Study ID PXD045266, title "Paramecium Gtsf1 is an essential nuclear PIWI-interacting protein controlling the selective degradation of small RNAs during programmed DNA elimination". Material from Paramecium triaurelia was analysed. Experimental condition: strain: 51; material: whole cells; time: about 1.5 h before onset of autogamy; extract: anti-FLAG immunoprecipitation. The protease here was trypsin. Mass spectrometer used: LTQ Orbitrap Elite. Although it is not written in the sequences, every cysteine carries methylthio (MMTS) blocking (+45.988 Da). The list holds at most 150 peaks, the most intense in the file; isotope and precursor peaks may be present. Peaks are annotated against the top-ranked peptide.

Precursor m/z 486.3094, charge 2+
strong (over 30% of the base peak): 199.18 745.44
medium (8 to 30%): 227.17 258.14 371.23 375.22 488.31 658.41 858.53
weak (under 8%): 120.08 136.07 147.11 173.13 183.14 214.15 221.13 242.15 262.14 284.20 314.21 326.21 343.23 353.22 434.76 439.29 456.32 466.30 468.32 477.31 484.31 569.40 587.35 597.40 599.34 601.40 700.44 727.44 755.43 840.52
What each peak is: 147.11 [y1+], 262.14 [y2+], 375.22 [y3+], 488.31 [y4+], 601.40 [y5+], 658.41 [y6+], 745.44 [y7+], 858.53 [y8+], 227.17 [b2+], 314.21 [b3+], 371.23 [b4+], 484.31 [b5+], 597.40 [b6+], 727.44 [y7-H2O+], 840.52 [y8-H2O+], 353.22 [b4-H2O+], 466.30 [b5-H2O+], 199.18 [a2+], 343.23 [a4+], 456.32 [a5+], 569.40 [a6+], 477.31 [parent-H2O++], 258.14 [internal-ISG], 284.20 [internal-GIL]
Leading candidate: LISGILIDK
Match confidence: very strong, 99%
Elemental formula: C45H82N10O13; Calculated mass: 970.6063 Da; Explained intensity: 95%; Bond coverage: 8 of 8; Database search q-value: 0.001